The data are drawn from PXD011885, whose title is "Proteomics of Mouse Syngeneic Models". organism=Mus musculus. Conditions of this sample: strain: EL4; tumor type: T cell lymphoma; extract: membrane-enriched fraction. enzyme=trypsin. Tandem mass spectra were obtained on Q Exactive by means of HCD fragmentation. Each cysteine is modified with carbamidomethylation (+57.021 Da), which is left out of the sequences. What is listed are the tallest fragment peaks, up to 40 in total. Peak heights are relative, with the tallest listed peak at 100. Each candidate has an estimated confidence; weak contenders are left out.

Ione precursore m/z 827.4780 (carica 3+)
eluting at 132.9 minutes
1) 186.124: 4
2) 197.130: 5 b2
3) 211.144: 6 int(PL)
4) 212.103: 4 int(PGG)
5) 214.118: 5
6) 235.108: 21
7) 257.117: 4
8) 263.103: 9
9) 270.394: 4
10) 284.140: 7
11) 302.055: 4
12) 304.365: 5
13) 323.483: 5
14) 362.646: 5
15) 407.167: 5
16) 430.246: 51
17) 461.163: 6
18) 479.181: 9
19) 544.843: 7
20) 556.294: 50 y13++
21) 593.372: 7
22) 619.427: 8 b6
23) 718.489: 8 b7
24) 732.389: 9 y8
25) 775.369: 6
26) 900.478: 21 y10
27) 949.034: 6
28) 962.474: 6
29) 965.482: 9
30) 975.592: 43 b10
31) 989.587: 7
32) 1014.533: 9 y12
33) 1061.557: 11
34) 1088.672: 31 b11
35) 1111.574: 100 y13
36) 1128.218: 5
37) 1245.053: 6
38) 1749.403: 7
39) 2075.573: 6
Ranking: {"VPLLPVVAADLPALPGGPAGGTGELAK": "probable"}
Chemical formula: C114H190N28O33; Calculated mass: 2479.4050 Da; Precursor mass error: +2.9 ppm; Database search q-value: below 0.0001; Protein match: Endonuclease G, mitochondrial (Endog, O08600); Observed mass: 2479.412 Da; Order not shown by the fragments: V1-P2, L3-V6, A8-D10, P12-L14, P18-A19, G20-K27